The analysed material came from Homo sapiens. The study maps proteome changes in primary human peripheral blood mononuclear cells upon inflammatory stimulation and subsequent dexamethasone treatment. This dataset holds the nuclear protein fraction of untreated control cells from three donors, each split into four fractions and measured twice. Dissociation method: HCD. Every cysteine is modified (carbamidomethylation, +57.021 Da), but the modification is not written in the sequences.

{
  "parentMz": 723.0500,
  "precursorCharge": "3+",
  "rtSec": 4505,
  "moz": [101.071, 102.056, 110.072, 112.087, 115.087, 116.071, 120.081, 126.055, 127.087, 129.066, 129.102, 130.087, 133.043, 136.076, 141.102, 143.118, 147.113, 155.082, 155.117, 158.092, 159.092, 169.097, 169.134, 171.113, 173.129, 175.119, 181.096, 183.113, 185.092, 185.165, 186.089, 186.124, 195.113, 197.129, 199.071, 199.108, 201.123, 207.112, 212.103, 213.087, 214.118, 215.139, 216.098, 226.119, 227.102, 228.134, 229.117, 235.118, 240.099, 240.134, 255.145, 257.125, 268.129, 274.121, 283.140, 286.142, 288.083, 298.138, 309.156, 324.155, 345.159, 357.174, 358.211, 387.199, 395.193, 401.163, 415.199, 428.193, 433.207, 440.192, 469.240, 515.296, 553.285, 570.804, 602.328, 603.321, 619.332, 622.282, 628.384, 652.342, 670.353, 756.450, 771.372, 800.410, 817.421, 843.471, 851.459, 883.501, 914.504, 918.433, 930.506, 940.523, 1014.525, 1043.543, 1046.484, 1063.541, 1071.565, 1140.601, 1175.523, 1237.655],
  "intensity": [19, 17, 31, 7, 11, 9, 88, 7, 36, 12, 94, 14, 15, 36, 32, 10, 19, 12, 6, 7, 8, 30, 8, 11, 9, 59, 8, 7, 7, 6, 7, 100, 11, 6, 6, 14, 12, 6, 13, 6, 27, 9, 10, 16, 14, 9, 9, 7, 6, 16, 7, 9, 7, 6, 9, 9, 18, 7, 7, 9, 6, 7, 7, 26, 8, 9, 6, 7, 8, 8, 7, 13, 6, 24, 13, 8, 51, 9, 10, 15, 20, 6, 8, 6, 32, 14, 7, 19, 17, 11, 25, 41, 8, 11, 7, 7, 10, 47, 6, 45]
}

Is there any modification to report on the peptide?
No.

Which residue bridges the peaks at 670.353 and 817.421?
Observed 147.068, residue mass 147.068, matched to phenylalanine (F).

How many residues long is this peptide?
It has 20 residues.

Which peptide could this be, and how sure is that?
KQGAPTSFLPPEASQLKPDR
Match confidence: 90%

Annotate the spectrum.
{"y1": 175.119, "y3": 387.199, "y4": 515.296, "y5": 628.384, "y7": 843.471, "y8": 914.504, "y9": 1043.543, "y10": 1140.601, "y10²⁺": 570.804, "y11": 1237.655, "y11²⁺": 619.332, "b7": 670.353, "b8": 817.421, "b9": 930.506, "y1-NH3": 158.092, "b2-NH3": 240.134, "b2-H2O²⁺": 120.081, "b7-H2O": 652.342, "GAP internal": 226.119, "QGA internal": 257.125, "PTS-H2O internal": 268.129, "PTS internal": 286.142, "PEA internal": 298.138, "PPE internal": 324.155, "FLP internal": 358.211, "PPEA internal": 395.193, "PTSF internal": 433.207, "imm Q": 101.071, "imm E": 102.056, "imm R-NH3": 112.087}

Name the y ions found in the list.
y1, y3, y4, y5, y7, y8, y9, y10 and y11.

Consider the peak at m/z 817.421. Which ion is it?
At m/z 817.421 the ion is b8, which denotes the first 8 residues (KQGAPTSF), charge 1+.